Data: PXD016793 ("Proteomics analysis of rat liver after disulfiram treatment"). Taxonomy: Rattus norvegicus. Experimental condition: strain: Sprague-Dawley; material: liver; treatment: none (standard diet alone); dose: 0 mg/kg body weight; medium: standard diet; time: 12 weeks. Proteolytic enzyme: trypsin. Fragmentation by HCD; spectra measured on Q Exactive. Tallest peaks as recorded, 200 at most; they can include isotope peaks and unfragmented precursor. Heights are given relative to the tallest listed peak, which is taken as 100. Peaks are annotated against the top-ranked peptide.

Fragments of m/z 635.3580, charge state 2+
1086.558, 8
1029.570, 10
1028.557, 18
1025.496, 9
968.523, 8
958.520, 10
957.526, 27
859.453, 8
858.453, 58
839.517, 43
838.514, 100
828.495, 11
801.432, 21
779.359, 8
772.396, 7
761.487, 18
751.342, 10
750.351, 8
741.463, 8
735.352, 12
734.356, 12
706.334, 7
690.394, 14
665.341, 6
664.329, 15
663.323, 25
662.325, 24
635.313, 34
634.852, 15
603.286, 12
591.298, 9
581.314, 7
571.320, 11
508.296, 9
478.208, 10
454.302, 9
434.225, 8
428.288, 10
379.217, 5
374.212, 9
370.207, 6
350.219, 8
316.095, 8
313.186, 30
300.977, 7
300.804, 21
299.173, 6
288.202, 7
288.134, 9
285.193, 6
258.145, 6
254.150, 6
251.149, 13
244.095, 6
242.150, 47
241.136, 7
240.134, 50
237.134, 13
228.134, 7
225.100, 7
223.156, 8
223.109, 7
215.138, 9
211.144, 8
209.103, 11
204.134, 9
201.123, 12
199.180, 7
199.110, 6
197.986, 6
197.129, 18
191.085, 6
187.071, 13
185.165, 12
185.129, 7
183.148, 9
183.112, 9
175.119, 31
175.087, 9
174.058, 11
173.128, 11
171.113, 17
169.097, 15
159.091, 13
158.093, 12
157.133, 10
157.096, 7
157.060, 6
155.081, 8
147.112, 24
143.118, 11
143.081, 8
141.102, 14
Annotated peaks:
143.081 b2
147.112 y1
228.134 AVG internal
242.150 b3
254.150 VGP internal
285.193 a4
313.186 b4
478.208 y4
591.298 y5
801.432 y7
858.453 y8
859.453 y8 isotope
957.526 y9
1028.557 y10
Best candidate: AAVAVGPLLSEDK
Conf.: firm
Modifications: none; Explained intensity: 22%; Neutral mass: 1268.701 Da; Order not fixed by the main ion series: P7-L8, S10-D12